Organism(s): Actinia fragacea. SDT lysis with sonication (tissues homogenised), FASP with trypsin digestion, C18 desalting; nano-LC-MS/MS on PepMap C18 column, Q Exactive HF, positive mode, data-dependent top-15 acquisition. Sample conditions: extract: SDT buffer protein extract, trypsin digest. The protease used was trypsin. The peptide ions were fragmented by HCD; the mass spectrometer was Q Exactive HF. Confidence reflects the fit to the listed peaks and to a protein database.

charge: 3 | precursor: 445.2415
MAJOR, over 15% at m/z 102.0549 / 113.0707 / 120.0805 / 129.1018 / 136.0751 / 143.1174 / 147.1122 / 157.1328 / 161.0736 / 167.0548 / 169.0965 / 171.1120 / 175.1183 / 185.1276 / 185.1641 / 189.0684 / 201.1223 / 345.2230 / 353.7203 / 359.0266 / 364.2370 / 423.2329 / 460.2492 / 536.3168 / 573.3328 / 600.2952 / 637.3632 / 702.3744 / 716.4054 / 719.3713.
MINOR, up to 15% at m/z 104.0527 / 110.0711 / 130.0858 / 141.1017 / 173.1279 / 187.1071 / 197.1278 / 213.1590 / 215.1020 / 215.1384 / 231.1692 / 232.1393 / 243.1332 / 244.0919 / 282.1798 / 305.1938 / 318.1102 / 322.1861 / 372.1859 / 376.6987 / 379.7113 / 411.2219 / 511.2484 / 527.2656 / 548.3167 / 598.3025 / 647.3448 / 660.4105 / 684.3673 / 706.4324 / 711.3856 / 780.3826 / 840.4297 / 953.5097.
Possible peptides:
* KNEIDPTLTFR: 99%
Calculated monoisotopic mass: 1332.7038 Da
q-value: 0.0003
Measured neutral mass: 1332.703 Da
Termini: one end was not made by the enzyme
Residues the ladder does not order: K1-E3, I4-D5
Annotation: {"Imm-E": 102.0549, "b2-H2O 2+": 113.0707, "Imm-F": 120.0805, "y1": 175.1183, "y2": 322.1861, "b3": 372.1859, "y3": 423.2329, "y4": 536.3168, "b5": 600.2952, "y5": 637.3632, "y6-H2O": 716.4054, "b7-H2O": 780.3826}